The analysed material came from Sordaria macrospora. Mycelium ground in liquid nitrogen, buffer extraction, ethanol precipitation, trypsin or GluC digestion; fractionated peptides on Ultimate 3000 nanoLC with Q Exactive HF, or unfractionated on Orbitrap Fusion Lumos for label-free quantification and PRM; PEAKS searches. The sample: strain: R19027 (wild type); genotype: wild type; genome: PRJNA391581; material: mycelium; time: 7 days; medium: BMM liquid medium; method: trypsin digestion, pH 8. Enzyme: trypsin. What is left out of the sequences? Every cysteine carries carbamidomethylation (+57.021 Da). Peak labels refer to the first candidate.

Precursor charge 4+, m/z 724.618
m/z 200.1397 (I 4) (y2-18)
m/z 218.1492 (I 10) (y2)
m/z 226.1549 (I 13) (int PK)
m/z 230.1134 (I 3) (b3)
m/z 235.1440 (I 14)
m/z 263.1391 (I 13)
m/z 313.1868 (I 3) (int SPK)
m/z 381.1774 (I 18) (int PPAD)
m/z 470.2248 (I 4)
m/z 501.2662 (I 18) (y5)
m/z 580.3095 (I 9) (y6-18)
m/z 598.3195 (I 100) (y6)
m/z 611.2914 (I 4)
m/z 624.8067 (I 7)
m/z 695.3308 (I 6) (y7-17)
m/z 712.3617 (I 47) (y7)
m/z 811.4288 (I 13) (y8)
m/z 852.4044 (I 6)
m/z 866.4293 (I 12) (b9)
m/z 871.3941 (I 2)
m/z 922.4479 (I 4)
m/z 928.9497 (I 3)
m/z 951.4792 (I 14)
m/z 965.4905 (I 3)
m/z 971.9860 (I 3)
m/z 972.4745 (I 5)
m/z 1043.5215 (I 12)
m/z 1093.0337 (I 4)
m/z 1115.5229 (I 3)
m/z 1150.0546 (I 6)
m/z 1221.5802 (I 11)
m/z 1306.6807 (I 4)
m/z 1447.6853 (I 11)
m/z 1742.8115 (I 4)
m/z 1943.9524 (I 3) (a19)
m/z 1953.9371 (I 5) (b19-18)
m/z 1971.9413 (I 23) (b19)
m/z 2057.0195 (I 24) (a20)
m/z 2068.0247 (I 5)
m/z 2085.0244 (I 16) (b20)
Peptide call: AASPKPQEGVEDDHKGPVELVNPPADAK (confidence 90%)
Elemental formula: C125H199N35O44 | Monoisotopic mass: 2894.4410 Da | Intensity explained: 70% | Backbone bonds with an ion: 8 of 27 | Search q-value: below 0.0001 | Protein's organism: Sordaria macrospora | Measured neutral mass: 2894.443 Da